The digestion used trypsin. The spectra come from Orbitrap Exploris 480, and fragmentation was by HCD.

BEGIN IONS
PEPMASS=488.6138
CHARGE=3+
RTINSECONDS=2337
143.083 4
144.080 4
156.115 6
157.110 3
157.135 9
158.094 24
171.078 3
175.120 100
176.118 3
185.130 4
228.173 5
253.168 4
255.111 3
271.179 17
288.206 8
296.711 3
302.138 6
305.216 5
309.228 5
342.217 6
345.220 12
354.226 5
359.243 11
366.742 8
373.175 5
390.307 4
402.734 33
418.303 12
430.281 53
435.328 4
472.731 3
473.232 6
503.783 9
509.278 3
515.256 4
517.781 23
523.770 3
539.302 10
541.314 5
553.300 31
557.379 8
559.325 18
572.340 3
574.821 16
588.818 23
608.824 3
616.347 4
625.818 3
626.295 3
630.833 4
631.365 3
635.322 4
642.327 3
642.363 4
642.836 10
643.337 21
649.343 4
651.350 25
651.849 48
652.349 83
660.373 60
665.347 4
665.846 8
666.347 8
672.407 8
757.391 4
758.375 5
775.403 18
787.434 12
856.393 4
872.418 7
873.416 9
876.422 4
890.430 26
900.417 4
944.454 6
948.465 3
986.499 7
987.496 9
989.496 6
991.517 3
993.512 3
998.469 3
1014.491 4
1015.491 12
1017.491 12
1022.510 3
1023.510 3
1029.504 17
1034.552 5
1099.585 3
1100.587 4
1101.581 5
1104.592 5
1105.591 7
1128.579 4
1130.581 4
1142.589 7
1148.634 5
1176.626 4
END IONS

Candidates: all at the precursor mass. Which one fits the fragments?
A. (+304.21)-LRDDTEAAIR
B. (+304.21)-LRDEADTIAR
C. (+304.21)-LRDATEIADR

A
Tally of matched b and y ions: 18 for A, 9 for B and 6 for C.

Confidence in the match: firm
Annotation: [(175.120, "y1"), (288.206, "y2"), (359.243, "y3"), (430.281, "y4"), (559.325, "y5"), (660.373, "y6"), (775.403, "y7"), (890.430, "y8"), (523.770, "y9^2"), (418.303, "b1"), (345.220, "b3^2"), (402.734, "b4^2"), (1034.552, "b6"), (517.781, "b6^2"), (1105.591, "b7"), (553.300, "b7^2"), (1176.626, "b8"), (588.818, "b8^2"), (157.110, "y1-H2O"), (158.094, "y1-NH3"), (271.179, "y2-NH3"), (342.217, "y3-NH3"), (541.314, "y5-H2O"), (642.363, "y6-H2O"), (757.391, "y7-H2O"), (758.375, "y7-NH3"), (872.418, "y8-H2O"), (1029.504, "y9-NH3"), (515.256, "y9-NH3^2"), (557.379, "b2-NH3"), (672.407, "b3-NH3"), (787.434, "b4-NH3"), (390.307, "a1"), (1148.634, "a8"), (143.083, "int(AA)"), (157.135, "int(AI-CO)"), (185.130, "int(AI)"), (302.138, "int(TEA)"), (373.175, "int(TEAA)"), (305.216, "whole tag")]